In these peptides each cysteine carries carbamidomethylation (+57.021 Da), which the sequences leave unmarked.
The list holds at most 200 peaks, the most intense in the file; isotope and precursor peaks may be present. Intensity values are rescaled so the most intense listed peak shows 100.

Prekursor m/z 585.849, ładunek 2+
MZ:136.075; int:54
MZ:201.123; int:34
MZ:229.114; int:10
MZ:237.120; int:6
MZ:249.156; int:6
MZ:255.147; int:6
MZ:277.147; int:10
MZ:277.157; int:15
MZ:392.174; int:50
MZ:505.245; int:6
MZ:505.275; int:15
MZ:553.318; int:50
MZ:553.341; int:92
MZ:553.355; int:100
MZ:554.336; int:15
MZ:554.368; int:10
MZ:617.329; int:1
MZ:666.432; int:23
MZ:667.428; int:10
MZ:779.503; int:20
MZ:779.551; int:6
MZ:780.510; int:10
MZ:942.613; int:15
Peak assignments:
553.341  y5
666.432  y6
779.503  y7
942.613  y8
229.114  b2
392.174  b3
505.275  b4
255.147  y2-NH3
201.123  a2
249.156  int(LY-CO)
277.147  int(LY)
136.075  imm Y
554.336  y5 13C
667.428  y6 13C
780.510  y7 13C
Ranking:
  DLYLLPALPR | 90%
Modifications: none; Elemental formula: C56H91N13O14; Explained intensity: 66%; Bonds covered: 4 of 9; Order taken from the database: D1-L2, P6-R10

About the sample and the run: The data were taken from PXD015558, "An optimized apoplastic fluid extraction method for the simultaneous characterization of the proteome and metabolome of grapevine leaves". Derived from Vitis vinifera. Recorded for this sample: material: leaf apoplastic fluid; extract: apoplastic proteins, methanol/ammonium acetate precipitated, in-gel trypsin digest. Digested with trypsin. MS instrument: TripleTOF 6600.